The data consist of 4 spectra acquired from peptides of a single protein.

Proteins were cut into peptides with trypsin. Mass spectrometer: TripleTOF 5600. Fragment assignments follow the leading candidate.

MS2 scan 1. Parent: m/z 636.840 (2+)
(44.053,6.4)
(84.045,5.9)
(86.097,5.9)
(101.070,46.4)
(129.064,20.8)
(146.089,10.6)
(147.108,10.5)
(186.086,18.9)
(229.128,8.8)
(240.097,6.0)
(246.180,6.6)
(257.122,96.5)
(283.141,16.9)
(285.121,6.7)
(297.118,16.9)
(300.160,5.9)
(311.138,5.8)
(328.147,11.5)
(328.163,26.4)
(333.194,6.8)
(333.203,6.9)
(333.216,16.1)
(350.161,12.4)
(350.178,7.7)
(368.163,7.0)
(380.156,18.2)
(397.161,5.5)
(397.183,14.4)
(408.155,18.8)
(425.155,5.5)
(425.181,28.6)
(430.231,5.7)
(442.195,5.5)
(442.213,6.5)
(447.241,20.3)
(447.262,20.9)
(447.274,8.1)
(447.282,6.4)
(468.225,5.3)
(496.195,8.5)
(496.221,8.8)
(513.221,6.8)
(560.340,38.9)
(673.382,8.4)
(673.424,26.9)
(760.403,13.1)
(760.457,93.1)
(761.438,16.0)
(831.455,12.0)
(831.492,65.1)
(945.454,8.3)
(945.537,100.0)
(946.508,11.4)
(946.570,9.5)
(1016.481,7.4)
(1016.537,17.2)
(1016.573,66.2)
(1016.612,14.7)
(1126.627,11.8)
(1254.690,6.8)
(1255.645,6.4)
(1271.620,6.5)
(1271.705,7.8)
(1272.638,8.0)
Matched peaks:
147.108,y1
246.180,y2
333.216,y3
447.262,y4
560.340,y5
673.424,y6
760.457,y7
831.492,y8
945.537,y9
1016.573,y10
129.064,b2
257.122,b3
328.163,b4
442.213,b5
430.231,y4-NH3
240.097,b3-NH3
311.138,b4-NH3
425.181,b5-NH3
496.221,b6-NH3
101.070,a2
229.128,a3
186.086,int GQ
84.045,Q-NH3 immonium
86.097,L/I immonium
Best hit: AGQANASLLNSVK
Assignment confidence: very strong, 99%

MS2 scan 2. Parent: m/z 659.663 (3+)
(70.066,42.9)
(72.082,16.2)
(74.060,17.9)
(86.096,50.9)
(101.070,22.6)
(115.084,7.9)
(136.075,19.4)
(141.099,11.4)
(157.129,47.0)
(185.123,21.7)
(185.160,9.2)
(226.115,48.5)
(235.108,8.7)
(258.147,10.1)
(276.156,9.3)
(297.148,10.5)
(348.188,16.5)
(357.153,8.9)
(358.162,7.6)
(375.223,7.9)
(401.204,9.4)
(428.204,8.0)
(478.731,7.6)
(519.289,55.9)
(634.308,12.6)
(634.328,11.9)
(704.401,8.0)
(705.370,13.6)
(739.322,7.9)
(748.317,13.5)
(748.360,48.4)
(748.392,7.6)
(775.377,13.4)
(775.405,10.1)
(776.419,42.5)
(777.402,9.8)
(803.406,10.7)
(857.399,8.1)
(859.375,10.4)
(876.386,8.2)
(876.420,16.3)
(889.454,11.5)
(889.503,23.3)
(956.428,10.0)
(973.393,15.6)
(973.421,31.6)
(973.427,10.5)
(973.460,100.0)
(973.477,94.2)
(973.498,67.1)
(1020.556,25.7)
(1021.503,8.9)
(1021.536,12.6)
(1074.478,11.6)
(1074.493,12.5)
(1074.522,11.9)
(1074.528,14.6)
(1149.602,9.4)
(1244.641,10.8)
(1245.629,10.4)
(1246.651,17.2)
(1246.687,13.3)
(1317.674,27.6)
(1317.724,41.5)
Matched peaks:
375.223,y3
519.289,y5
634.308,y6
748.360,y7
876.420,y8
973.477,y9
1074.522,y10
1244.641,y12
185.123,b2
348.188,b3
859.375,y8-NH3
956.428,y9-NH3
478.731,y9-NH3^2
401.204,b4-H2O
157.129,a2
70.066,P immonium
74.060,T immonium
86.096,L/I immonium
101.070,Q immonium
136.075,Y immonium
1245.629,y12 M+1
Best hit: AIYASNLGLTPQNDGSSIR
Assignment confidence: very strong, 99%

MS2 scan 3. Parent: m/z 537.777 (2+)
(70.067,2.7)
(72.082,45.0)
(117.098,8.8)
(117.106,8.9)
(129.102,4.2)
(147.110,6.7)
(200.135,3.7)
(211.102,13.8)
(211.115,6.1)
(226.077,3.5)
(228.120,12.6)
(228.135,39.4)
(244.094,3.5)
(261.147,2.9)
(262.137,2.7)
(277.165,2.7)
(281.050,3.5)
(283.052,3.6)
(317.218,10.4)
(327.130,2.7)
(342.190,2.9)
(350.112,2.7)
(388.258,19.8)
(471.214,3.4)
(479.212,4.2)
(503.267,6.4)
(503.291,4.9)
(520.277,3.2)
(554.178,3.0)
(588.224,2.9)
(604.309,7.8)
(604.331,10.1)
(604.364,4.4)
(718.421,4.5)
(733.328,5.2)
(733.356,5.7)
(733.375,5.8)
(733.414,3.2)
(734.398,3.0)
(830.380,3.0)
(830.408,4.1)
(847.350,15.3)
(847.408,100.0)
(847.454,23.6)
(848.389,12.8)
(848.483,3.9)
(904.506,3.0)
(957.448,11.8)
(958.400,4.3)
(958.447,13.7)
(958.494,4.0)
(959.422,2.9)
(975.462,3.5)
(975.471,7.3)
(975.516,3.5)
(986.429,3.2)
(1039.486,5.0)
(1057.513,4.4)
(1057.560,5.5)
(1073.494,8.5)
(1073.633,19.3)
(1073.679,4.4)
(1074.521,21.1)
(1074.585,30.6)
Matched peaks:
147.110,y1
317.218,y3
388.258,y4
503.291,y5
604.331,y6
733.375,y7
847.408,y8
975.471,y9
228.135,b2
342.190,b3
471.214,b4
129.102,y1-H2O
830.380,y8-NH3
957.448,y9-H2O
958.447,y9-NH3
211.102,b2-NH3
200.135,a2
244.094,int NE
72.082,V immonium
Best hit: VQNETDAGIK
Assignment confidence: very strong, 99%

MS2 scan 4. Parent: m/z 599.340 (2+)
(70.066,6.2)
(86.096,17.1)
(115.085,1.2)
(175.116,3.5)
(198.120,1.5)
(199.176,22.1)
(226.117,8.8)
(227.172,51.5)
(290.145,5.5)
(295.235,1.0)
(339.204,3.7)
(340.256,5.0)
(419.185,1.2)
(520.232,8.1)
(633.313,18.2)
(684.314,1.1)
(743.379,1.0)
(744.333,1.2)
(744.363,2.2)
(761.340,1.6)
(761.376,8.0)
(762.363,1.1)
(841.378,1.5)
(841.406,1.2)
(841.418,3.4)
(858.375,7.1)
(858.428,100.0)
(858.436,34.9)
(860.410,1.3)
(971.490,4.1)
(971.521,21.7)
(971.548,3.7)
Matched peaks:
175.116,y1
290.145,y2
419.185,y3
520.232,y4
633.313,y5
761.376,y6
858.428,y7
971.521,y8
227.172,b2
340.256,b3
743.379,y6-H2O
744.363,y6-NH3
841.406,y7-NH3
199.176,a2
198.120,int PQ-CO
226.117,int PQ
339.204,int IPQ
684.314,int PQLTED
70.066,P immonium
86.096,L/I immonium
Best hit: LIIPQLTEDR
Assignment confidence: very strong, 99%

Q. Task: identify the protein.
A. Ribosome-recycling factor (frr, A5VJC8, Limosilactobacillus reuteri).

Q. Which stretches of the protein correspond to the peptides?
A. AGQANASLLNSVK (31-43), AIYASNLGLTPQNDGSSIR (83-101), LIIPQLTEDR (102-111), VQNETDAGIK (162-171).

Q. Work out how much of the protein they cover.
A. Coverage = 52/187 residues = 28%.